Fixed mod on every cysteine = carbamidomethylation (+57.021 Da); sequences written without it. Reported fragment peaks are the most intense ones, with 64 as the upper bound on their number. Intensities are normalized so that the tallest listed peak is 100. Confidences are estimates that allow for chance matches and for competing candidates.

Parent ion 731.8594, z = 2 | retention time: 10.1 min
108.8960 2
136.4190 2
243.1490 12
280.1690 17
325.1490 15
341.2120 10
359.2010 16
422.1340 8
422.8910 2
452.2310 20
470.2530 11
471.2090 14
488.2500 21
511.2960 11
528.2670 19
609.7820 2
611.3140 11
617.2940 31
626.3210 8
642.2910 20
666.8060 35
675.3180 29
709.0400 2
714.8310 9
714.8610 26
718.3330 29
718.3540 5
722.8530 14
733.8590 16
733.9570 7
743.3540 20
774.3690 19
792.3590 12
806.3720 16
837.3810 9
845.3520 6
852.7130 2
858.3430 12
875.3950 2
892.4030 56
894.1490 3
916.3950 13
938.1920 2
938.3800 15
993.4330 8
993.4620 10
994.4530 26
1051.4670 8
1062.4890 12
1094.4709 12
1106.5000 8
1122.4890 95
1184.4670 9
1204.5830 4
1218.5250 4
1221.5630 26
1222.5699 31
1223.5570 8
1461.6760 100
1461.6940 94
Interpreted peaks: y3 +SPR = 359.2010, y4 +E = 488.2500, y5 +E = 617.2940, y6 +T = 718.3330, y8 +SS = 892.4030, y9 +T = 993.4620, y10 +E = 1122.4890, y11 +V = 1221.5630, y12 2+ +Q = 675.3180, b3 +IQV = 341.2120, b4 +E = 470.2530, y12-NH3 2+ = 666.8060, p-H2O 2+ = 722.8530, y11 isotope = 1222.5699
Putative peptide: IQVETSSTEESPR - 99%
Modified residues: none
Monoisotopic mass: 1461.6947 Da
Share of listed intensity explained: 39%
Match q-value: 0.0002
Neutral mass: 1461.704 Da
Order taken from the database: S11-R13

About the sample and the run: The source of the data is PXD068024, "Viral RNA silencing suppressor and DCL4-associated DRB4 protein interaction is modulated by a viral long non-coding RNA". Taxonomy: Nicotiana benthamiana. Sample conditions: material: leaf; treatment: TurboID-EYFP-p14 (bait); extract: streptavidin enrichment of biotinylated proteins; dose: 200 µM biotin; time: 40 h post-infiltration plus 6 h biotin; method: timsTOF Pro 2, DDA. Proteolysis: trypsin.